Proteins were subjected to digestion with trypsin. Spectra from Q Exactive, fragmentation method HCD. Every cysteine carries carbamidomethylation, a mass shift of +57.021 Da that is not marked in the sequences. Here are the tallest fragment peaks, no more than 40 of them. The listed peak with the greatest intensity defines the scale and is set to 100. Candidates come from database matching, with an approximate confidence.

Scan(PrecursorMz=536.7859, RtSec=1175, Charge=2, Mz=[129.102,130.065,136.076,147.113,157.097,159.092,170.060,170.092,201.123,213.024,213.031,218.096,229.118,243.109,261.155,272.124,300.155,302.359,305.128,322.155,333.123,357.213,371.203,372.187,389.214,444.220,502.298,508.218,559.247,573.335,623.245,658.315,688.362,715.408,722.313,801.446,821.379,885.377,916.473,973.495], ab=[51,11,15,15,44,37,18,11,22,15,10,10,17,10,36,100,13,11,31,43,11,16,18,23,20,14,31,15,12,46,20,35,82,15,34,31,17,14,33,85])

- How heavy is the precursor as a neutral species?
  Using (m/z − 1.00728) × 2, the mass is 1071.557 Da.

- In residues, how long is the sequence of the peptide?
  Residues: 10.

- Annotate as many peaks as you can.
  * 147.11 = y1
* 261.16 = y2
* 389.21 = y3
* 502.30 = y4
* 573.34 = y5
* 688.36 = y6
* 801.45 = y7
* 916.47 = y8
* 973.50 = y9
* 157.10 = b2
* 272.12 = b3
* 371.20 = y3-H2O
* 372.19 = y3-NH3
* 129.10 = a2
* 201.12 = internal DL-CO
* 229.12 = internal DL
* 243.11 = internal QN
* 300.16 = internal LDA

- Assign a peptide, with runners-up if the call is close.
  VGDLDALQNK
Chance of being right: 99%
Alternative assignments: none

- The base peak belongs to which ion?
  mz=272.124; ion=b3; description=the first 3 residues (VGD), charge 1+

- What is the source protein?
  DedA/PAP2 domain protein (yabI, A0A378K4G9), residues 526 to 535; number of other genes with the same peptide: 4.

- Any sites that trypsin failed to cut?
  No missed sites.